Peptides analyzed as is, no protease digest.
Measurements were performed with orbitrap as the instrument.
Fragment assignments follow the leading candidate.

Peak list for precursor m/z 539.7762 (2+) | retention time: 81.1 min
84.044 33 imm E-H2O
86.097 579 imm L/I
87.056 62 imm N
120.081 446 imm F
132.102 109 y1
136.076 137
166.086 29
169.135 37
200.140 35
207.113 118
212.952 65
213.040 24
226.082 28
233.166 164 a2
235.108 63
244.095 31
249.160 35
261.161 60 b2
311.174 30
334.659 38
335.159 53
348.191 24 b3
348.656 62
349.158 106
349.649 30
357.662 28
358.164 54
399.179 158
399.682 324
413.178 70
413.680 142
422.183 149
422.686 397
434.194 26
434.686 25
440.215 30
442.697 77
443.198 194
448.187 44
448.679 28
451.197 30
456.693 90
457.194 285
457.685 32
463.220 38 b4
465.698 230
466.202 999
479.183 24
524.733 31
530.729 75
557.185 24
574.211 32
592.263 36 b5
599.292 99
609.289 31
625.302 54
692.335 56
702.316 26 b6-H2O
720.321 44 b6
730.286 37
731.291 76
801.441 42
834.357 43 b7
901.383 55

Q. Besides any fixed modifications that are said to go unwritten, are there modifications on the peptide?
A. No, none to report.

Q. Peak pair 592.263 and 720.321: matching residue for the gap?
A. The match is glutamine (Q): gap 128.058, residue mass 128.059.

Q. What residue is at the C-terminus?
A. Leucine or isoleucine, written L/I.

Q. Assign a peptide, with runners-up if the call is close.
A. FLSDEQNIL, confident

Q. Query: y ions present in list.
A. y1.